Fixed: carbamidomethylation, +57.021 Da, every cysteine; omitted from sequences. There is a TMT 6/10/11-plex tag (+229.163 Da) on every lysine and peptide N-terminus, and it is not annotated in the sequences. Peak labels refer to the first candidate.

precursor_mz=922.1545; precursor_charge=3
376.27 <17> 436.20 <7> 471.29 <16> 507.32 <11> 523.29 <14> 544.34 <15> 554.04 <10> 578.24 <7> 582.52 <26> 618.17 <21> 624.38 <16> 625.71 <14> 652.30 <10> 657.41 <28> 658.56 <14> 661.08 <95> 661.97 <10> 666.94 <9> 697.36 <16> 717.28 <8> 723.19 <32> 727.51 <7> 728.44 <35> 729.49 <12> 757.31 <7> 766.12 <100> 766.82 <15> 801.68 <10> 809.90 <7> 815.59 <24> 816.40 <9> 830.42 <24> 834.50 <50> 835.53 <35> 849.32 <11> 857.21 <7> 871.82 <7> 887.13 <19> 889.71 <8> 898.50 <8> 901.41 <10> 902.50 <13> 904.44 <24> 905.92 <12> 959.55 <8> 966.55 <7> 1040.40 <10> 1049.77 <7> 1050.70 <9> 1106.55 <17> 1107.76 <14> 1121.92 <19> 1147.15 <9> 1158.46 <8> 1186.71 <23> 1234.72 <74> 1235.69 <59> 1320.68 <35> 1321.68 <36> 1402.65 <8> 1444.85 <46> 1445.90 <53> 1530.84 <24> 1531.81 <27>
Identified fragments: 376.27 -> y4; 523.29 -> y5; 544.34 -> b3; 554.04 -> b9++; 582.52 -> b10++; 624.38 -> y6; 657.41 -> b4; 658.56 -> b4 isotope; 661.08 -> y13++; 717.28 -> y14++; 723.19 -> b13++; 728.44 -> b5; 729.49 -> b5 isotope; 766.12 -> y15++; 801.68 -> y16++; 815.59 -> b6; 816.40 -> b6 isotope; 830.42 -> y17++; 834.50 -> y8; 959.55 -> b8; 1049.77 -> y10; 1106.55 -> b9; 1121.92 -> b21++; 1234.72 -> b11; 1235.69 -> b11 isotope; 1320.68 -> y13; 1321.68 -> y13 isotope; 1444.85 -> b13; 1530.84 -> y15; 1531.81 -> y15 isotope
Candidate: NSILASSGFGAPLPSSSQPLTFGSGR
Match probability: 99%
Modifications: only the fixed ones | Formula: C119[13C]4H195N32[15N]O39 | Monoisotopic mass: 2763.4394 Da | Precursor error: +0.8 ppm | Intensity explained: 66% | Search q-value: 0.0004 | Source protein: Lysine-specific demethylase 3B (KDM3B, Q7LBC6) | Protein positions: 464-489 | Protein's organism: Homo sapiens | Observed mass: 2763.442 Da

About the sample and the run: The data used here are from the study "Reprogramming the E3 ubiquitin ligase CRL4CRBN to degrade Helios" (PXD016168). Organism: Homo sapiens. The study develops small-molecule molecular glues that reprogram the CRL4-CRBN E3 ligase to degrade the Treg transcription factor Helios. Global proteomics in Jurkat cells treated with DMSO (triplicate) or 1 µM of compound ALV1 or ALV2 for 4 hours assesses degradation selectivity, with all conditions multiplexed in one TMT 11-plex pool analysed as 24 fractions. Conditions of this sample: run type: fraction series; strain: Jurkat; material: cells; health: T-cell acute lymphoblastic leukemia cell line; time: 4 hours; tmt channels: vehicle (DMSO) x3, ALV1 1 µM, ALV2 1 µM; fraction: 23. Cleaved with trypsin. The spectra come from Orbitrap Fusion Lumos, and fragmentation was by CID. Fragment tolerance: 0.5 m/z.